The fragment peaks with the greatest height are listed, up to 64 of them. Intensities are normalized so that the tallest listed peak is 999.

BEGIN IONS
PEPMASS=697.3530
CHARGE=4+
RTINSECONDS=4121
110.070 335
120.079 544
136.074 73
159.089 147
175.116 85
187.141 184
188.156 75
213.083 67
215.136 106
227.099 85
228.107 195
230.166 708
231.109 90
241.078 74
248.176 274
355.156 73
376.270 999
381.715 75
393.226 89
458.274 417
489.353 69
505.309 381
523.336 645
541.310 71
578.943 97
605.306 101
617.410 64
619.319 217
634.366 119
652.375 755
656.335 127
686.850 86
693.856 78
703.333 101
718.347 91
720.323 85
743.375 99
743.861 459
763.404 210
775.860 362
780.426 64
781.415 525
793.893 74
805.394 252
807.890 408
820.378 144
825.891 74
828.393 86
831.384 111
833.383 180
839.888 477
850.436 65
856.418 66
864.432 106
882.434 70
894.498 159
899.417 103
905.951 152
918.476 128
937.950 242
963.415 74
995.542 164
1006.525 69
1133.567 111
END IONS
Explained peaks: 120.079 (imm(F)); 187.141 (internal IT-CO); 215.136 (internal IT); 230.166 (whole tag); 376.270 (y1); 458.274 (b1); 523.336 (y2); 541.310 (b2-CH4SO); 605.306 (b2); 634.366 (y3-H2O); 652.375 (y3); 656.335 (b3-CH4SO); 703.333 (internal DK[+229.1629]DD); 718.347 (b7 2+); 763.404 (y4-H2O); 775.860 (b8 2+); 781.415 (y4); 839.888 (b9 2+); 894.498 (y5); 899.417 (b5-CH4SO); 937.950 (b11-H2O 2+); 963.415 (b5); 995.542 (y6)
Best match: [+229.1629]-K[+100.0160]M[+15.9949]DQDK[+229.1629]DDQITLEEFK[+229.1629]
Estimated probability: 90%
Monoisotopic mass: 2785.4300 Da | Precursor mass error: -16.9 ppm | Species: Mus musculus

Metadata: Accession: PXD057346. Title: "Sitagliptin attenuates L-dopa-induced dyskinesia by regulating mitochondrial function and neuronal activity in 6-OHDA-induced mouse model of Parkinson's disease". Organism of origin: Mus musculus. Sample conditions: run type: fraction series; material: striatum; mixed conditions: vehicle + L-dopa and sitagliptin + L-dopa; fraction: fraction 03. For digestion, trypsin was used. Precursors were fragmented using HCD; instrument: Orbitrap Exploris 240.